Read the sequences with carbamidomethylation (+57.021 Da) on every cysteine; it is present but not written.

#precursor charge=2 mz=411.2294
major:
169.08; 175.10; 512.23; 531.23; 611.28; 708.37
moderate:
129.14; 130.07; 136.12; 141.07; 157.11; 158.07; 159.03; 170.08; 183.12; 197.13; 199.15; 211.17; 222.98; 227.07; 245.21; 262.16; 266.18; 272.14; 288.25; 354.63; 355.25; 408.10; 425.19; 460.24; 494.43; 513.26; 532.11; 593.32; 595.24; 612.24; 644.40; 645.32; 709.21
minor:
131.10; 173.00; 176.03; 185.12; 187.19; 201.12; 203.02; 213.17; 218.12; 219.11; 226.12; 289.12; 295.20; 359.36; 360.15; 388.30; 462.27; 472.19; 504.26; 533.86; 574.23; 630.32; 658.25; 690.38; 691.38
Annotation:
175.10 y1 +R
262.16 y2 +S
425.19 y3 +Y
512.23 y4 +S
611.28 y5 +V
708.37 y6 +P
354.63 y6 2+
211.17 b2 +LP
157.11 y1-H2O
158.07 y1-NH3
245.21 y2-NH3
593.32 y5-H2O
690.38 y6-H2O
183.12 a2
136.12 imm(Y)
513.26 y4 iso1
612.24 y5 iso1
709.21 y6 iso1
Peptide call: LPVSYSR, probability 99%
Modifications: none
Theoretical neutral mass: 820.4443 Da
Cleavages seen: 6 of 6
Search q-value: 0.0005
Precursor neutral mass: 820.444 Da
Residues whose order the peaks leave open: none

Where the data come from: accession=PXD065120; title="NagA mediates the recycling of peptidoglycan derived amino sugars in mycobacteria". Derived from Mycolicibacterium smegmatis. The sample was digested using trypsin. The experiment used Orbitrap Fusion as its mass spectrometer. Fragments were measured at unit resolution, so match them within 0.5 m/z.